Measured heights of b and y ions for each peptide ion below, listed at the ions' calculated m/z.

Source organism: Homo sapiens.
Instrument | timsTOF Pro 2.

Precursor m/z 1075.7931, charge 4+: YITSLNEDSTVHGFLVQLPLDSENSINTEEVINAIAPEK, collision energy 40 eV
277.155 506 b2
373.208 774 y3
378.202 362 b3
444.245 731 y4
465.234 362 b4
557.329 125 y5
578.318 350 b5
606.827 393 y11 2+
628.366 156 y6
692.361 219 b6
714.372 543 y13 2+
742.409 62 y7
821.404 194 b7
839.410 425 b15 2+
855.493 443 y8
871.452 387 y16 2+
888.944 219 b16 2+
936.431 219 b8
952.973 924 b17 2+
979.489 162 y18 2+
1009.515 293 b18 2+
1083.604 312 y10
1114.583 343 b20 2+
1172.097 312 b21 2+
1215.613 999 b22 2+
1313.695 169 y12
1337.156 237 b24 2+
1380.672 287 b25 2+
1427.738 300 y13
1437.214 150 b26 2+
1540.822 131 y14
1564.728 250 b14

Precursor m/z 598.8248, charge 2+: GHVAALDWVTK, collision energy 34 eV
248.160 592 y2
294.156 787 b3
347.229 610 y3
365.193 566 b4
436.230 999 b5
533.308 486 y4
549.314 548 b6
648.335 504 y5
664.341 416 b7
761.419 521 y6
832.456 557 y7
850.421 583 b8
903.493 601 y8
949.489 265 b9
1002.562 292 y9

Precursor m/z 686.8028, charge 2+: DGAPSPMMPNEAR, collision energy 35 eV
244.093 729 b3
375.199 675 y3
586.294 558 y5
717.335 999 y6
848.375 369 y7
945.428 477 y8
1032.460 198 y9
1129.513 540 y10

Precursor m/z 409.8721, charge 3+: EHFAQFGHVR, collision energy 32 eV
267.109 999 b2
274.187 309 y2
411.246 331 y3
414.177 740 b3
468.268 719 y4
485.214 410 b4
613.273 216 b5
615.336 331 y5
743.395 151 y6
814.432 712 y7
961.500 352 y8

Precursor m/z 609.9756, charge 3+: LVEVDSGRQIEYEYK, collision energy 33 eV
310.176 770 y2
342.202 516 b3
439.219 688 y3
593.299 999 y9 2+
602.282 401 y4
636.815 450 y10 2+
694.328 794 y11 2+
700.351 90 b7
731.325 557 y5
743.862 647 y12 2+
808.384 745 y13 2+
841.407 557 b14 2+
844.409 360 y6
857.918 704 y14 2+
972.467 336 y7
1387.649 516 y11